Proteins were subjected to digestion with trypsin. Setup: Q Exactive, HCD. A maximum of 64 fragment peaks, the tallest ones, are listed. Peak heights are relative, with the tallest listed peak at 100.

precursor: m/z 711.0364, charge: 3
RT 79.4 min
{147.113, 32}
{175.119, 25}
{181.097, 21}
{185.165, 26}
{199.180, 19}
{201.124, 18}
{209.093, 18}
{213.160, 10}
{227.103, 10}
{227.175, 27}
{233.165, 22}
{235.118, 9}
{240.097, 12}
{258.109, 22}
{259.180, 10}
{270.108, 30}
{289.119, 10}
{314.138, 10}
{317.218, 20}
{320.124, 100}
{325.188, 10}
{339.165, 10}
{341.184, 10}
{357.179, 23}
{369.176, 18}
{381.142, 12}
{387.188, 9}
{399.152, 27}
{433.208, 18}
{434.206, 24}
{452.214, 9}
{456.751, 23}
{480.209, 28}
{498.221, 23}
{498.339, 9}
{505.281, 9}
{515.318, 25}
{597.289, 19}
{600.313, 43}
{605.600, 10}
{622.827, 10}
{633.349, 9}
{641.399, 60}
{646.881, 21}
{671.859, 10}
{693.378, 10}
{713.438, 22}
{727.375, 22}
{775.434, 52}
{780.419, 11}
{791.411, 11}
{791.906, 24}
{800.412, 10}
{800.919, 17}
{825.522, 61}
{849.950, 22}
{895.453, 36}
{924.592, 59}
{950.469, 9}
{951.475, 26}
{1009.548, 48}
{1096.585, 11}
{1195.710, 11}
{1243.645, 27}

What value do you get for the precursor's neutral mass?
Computed: 2130.087 Da. Method: (m/z − 1.00728) × 3.

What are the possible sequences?
* DGFLVEQVFSPHPYPASLK | 0.99

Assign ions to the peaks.
  320.124 b_3
  775.434 y_7
  1009.548 y_9
  147.113 y_1
  1243.645 y_11
  515.318 y_5
  456.751 y_8++
  357.179 internal VEQ
  727.375 y_13-NH3++
  849.950 y_15++
  433.208 b_4
  201.124 y_4-NH3++
  800.919 y_14++ M+1
  1096.585 y_10
  791.411 y_14-H2O++
  339.165 internal VEQ-H2O
  800.412 y_14++
  671.859 y_12++
  505.281 y_9++

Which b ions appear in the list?
b3 and b4.

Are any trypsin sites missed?
There are none.